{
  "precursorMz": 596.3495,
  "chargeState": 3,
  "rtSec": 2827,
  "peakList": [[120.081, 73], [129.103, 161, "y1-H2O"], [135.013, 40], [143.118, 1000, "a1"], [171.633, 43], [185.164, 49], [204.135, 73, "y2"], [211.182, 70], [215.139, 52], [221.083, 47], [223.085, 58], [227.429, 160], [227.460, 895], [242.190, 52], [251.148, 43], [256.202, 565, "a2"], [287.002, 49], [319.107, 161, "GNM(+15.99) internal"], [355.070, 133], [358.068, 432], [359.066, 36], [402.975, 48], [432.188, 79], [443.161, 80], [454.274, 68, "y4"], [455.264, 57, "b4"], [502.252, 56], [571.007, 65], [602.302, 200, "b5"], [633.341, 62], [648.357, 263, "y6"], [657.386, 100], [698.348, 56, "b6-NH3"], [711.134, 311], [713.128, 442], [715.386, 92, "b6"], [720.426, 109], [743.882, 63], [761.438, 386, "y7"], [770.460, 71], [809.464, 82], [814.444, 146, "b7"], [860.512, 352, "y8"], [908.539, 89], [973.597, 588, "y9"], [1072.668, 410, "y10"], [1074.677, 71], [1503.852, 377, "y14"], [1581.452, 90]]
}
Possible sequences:
#1 (+57.02)-LLGNM(+15.99)IVIVLGHHLGK [favoured]
Measured neutral mass: 1786.027 Da

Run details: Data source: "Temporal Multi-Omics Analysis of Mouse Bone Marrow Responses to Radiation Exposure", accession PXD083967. Biological source: Mus musculus. Mouse bone marrow was collected at 1, 6 and 24 hours after whole-body X-ray irradiation and compared with non-irradiated mice. The study integrates proteomics, metabolomics and transcriptomics to follow the time-dependent radiation response. Sample conditions: strain: C57BL/6; material: bone marrow; method: proteomics LC-MS/MS, Orbitrap Exploris 240. Protease for the digest: trypsin.